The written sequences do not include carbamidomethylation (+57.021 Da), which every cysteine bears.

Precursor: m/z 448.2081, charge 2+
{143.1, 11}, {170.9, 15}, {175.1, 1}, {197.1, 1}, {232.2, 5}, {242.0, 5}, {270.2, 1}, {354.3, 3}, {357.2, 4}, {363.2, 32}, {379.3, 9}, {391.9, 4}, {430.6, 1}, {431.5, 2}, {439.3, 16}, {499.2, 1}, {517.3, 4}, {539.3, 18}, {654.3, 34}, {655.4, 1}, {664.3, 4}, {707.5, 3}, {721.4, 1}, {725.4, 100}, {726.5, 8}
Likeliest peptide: GIADCFGR
Estimated confidence: 0.99
Other candidates: n/a
Modified residues: only the fixed ones; Theoretical neutral mass: 894.4018 Da; Precursor error: -0.2 ppm; Bond coverage: 6 of 7; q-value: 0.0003; Organism: Oryza sativa; Order taken from the database: G1-I2
Explained peaks:
* 143.1 = a2
* 175.1 = y1
* 232.2 = y2
* 354.3 = y6-18^2
* 357.2 = b4
* 363.2 = y6^2
* 379.3 = y3
* 439.3 = precursor-18^2
* 517.3 = b5
* 539.3 = y4
* 654.3 = y5
* 655.4 = y5 13C
* 664.3 = b6
* 707.5 = y6-18
* 721.4 = b7
* 725.4 = y6
* 726.5 = y6 13C

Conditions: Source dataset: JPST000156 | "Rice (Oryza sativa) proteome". Sample from Oryza sativa. enzyme=trypsin. Data were collected on LTQ Orbitrap. Expect fragment mass errors of up to 0.5 m/z.